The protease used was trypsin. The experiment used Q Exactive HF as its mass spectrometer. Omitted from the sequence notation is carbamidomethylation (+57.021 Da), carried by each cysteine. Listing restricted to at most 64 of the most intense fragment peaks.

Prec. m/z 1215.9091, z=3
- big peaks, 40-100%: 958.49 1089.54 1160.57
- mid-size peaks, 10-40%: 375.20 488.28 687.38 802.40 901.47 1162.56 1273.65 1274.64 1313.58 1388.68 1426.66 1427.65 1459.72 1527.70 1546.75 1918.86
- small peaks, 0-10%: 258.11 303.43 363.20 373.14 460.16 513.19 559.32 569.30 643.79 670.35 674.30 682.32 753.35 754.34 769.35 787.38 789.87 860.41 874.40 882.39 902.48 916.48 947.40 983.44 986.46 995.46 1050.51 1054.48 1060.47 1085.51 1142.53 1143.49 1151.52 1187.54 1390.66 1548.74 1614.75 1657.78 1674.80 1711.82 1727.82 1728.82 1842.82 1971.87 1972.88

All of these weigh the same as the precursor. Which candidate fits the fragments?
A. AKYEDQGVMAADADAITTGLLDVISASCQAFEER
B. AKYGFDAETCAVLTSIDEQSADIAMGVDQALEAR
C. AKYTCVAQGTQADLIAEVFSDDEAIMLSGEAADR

It is B, AKYGFDAETCAVLTSIDEQSADIAMGVDQALEAR. Matched ions (b and y): 1 for A, 29 for B and 2 for C.

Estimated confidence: 99%
Explained peaks: 258.11 (internal EQ), 363.20 (b3+), 373.14 (internal DEQ), 375.20 (y3+), 460.16 (internal DEQS), 488.28 (y4+), 559.32 (y5+), 670.35 (y6-NH3+), 682.32 (b6+), 687.38 (y6+), 753.35 (b7+), 802.40 (y7+), 882.39 (b8+), 901.47 (y8+), 958.49 (y9+), 983.44 (b9+), 986.46 (b18++), 1089.54 (y10+), 1143.49 (b10+), 1160.57 (y11+), 1273.65 (y12+), 1313.58 (b12+), 1388.68 (y13+), 1426.66 (b13+), 1459.72 (y14+), 1527.70 (b14+), 1546.75 (y15+), 1614.75 (b15+), 1657.78 (y16-NH3+), 1674.80 (y16+), 1727.82 (b16+), 1728.82 (b16+ 13C), 1842.82 (b17+), 1918.86 (y18+), 1971.87 (b18+), 1972.88 (b18+ 13C)